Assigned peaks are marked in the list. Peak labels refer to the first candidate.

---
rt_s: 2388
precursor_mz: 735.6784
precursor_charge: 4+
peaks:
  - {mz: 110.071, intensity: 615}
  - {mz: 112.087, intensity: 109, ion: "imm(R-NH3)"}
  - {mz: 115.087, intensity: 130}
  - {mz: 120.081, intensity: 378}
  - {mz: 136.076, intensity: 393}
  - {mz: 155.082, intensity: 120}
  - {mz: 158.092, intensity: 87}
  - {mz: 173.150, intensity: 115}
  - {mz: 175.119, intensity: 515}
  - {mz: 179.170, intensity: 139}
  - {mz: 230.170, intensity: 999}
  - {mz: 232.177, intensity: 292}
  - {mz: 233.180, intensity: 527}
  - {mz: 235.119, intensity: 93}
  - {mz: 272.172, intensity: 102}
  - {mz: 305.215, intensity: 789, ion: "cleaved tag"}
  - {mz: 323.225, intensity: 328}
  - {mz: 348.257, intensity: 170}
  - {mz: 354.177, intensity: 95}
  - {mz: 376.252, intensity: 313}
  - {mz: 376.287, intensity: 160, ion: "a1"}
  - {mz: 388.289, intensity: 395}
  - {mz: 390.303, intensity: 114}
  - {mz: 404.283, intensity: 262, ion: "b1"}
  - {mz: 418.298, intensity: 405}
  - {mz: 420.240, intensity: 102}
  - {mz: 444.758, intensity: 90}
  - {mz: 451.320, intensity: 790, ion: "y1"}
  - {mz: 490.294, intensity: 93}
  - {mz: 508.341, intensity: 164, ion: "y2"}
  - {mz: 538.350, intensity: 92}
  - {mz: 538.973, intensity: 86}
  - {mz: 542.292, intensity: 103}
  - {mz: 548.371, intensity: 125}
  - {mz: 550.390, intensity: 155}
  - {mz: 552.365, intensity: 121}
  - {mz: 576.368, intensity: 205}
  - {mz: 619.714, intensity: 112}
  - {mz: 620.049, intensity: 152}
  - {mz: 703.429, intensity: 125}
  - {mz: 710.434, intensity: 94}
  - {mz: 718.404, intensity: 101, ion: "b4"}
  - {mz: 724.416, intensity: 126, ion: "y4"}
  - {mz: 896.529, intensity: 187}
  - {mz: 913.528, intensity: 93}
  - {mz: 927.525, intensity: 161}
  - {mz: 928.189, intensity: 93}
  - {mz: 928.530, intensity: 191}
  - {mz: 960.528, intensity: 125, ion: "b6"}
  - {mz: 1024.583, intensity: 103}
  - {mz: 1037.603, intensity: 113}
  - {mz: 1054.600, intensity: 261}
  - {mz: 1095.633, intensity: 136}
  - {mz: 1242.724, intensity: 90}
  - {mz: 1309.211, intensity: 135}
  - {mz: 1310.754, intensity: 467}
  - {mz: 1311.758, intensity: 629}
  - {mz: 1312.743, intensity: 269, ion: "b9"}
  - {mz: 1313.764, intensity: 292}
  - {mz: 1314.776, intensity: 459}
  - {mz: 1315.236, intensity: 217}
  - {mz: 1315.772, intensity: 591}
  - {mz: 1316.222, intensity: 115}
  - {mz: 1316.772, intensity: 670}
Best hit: (tmtpro)-VGQEIEVRPGIVSK(tmtpro)DSEGK(tmtpro) [90%]
Mods: a TMTpro tag on the N-terminus, a TMTpro tag on K14 and a TMTpro tag on K19 | Elemental formula: C110[13C]21H222N28[15N]6O40 | Theoretical neutral mass: 2938.6909 Da | Precursor error: -2.2 ppm | Source protein: Eukaryotic translation initiation factor 2 subunit 3 (EIF2S3, P41091) | Location: 290-308 | Measured neutral mass: 2938.684 Da

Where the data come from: The sample derives from Homo sapiens. Sample conditions: strain: LNCaP; material: nuclear lysate. The proteins were cleaved with trypsin. Spectra were acquired by HCD fragmentation; the instrument was Orbitrap Exploris 480.